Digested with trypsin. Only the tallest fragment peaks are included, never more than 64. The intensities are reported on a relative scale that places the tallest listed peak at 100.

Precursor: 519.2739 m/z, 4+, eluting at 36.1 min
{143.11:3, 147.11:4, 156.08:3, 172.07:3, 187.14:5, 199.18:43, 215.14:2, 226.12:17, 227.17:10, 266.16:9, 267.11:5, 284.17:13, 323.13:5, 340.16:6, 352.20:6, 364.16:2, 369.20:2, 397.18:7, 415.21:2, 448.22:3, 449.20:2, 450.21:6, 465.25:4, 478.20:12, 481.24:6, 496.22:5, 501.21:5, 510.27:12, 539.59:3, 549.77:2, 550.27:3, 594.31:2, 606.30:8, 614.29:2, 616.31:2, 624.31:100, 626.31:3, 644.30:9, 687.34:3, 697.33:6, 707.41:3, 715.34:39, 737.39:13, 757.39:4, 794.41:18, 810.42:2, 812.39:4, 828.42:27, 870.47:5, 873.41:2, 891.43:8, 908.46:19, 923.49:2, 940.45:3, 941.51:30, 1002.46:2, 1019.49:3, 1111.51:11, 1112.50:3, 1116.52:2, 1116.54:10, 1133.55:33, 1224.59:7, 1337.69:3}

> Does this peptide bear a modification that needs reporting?
No.

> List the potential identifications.
IITLHEYAPQNGLGGPEHK, confident

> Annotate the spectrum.
147.11 (y(1)+) | 172.07 (internal NG) | 187.14 (internal IT-CO) | 199.18 (a(2)+) | 215.14 (internal IT) | 226.12 (internal PQ) | 227.17 (b(2)+) | 266.16 (y(2)-H2O+) | 267.11 (internal HE) | 284.17 (y(2)+) | 340.16 (internal PQN) | 352.20 (internal TLH) | 364.16 (internal PEH) | 369.20 (y(7)++) | 397.18 (internal PQNG) | 481.24 (internal TLHE) | 501.21 (internal HEYA) | 510.27 (y(4)+) | 550.27 (y(5)-NH3+) | 606.30 (y(6)-H2O+) | 624.31 (y(6)+) | 707.41 (b(6)+) | 737.39 (y(7)+) | 794.41 (y(8)+) | 870.47 (b(7)+) | 891.43 (y(9)-NH3+) | 908.46 (y(9)+) | 941.51 (b(8)+) | 1019.49 (y(10)-NH3+) | 1116.54 (y(11)-NH3+) | 1337.69 (b(12)+)

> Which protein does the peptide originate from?
AB hydrolase-1 domain-containing protein (SMACR_00027, A0A8S8ZHJ3), residues 317 to 335.

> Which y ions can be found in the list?
y1, y2, y4, y6, y7, y8 and y9.

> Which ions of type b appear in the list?
b2, b6, b7, b8 and b12.